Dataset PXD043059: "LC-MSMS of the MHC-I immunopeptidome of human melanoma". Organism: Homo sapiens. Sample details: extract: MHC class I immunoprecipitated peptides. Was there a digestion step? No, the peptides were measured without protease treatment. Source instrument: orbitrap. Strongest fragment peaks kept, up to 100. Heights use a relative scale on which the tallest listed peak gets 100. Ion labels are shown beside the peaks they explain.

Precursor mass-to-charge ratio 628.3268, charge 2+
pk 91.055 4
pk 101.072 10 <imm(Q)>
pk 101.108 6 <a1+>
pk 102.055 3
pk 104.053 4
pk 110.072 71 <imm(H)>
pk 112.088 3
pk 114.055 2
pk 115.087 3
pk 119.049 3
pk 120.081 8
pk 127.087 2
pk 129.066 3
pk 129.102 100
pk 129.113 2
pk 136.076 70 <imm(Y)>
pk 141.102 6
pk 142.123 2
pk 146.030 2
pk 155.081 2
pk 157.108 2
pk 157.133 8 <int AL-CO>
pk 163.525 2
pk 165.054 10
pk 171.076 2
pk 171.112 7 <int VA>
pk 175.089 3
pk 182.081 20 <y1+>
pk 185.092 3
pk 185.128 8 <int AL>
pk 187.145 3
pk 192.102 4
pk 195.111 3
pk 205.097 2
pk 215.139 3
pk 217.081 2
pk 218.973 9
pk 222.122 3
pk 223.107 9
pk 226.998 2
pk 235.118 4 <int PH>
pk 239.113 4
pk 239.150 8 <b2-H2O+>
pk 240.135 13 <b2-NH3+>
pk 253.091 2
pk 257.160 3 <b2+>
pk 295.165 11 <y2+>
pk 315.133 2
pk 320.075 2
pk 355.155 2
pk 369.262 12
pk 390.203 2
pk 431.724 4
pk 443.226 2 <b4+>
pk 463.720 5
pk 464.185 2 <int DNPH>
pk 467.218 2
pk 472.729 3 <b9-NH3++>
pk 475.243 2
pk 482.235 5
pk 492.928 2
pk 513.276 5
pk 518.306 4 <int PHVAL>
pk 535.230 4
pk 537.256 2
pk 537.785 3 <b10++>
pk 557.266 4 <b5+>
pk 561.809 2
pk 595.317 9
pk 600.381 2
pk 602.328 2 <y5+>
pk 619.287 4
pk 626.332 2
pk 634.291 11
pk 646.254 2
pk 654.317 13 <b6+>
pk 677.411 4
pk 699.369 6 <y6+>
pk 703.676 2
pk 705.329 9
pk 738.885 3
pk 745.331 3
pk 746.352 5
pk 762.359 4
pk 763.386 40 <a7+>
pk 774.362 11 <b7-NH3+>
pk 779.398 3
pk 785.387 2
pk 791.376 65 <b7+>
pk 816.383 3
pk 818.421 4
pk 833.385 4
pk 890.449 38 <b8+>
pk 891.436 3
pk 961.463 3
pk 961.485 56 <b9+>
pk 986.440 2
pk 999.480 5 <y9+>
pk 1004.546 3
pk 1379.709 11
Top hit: KQADNPHVALY - high
Modified residues: none
Precursor mass error: +2.7 ppm
Matched intensity: 57%
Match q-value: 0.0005
Source protein: Hypoxia up-regulated protein 1 (HYOU1, Q9Y4L1)
Position in protein: 106-116
Measured neutral mass: 1254.639 Da
Residues whose order the peaks leave open: K1-Q2, A3-D4